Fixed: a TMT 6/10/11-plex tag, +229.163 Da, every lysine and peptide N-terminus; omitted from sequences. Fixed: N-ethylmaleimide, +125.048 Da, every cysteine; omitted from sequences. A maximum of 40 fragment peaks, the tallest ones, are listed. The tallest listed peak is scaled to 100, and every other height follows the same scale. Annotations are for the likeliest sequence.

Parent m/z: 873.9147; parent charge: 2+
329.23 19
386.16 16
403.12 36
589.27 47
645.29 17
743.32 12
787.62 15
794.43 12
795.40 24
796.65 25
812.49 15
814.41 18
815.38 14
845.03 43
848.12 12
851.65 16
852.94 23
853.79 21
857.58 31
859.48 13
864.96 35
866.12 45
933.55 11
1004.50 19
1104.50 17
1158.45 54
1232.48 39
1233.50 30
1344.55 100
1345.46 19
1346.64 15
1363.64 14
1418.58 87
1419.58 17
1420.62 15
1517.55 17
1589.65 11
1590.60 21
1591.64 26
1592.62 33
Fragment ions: 1344.55 b9, 1418.58 y11, 1158.45 b7, 589.27 y5, 1232.48 y10, 403.12 y3, 864.96 prec-H2O(2+), 1233.50 y10 isotope, 1345.46 b9 isotope, 1004.50 y9, 329.23 b1, 814.41 b4, 1419.58 y11 isotope, 386.16 y3-NH3, 743.32 b3, 933.55 y8
Call: VWCATNEGEPMR [99%]
Formula: C72[13C]4H116N19[15N]O23S2
Precursor error: +4.6 ppm
Explained intensity: 53%
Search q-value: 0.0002
Protein match: E3 ubiquitin-protein ligase UBR4 (Ubr4, A2AN08)
Location: 4425-4436
Species: Mus musculus

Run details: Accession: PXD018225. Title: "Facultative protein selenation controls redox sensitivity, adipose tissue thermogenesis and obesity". Source organism: Mus musculus. Protein digestion was performed with trypsin. Recorded with CID fragmentation (instrument: LTQ Orbitrap Velos). Fragment tolerance: 0.5 m/z.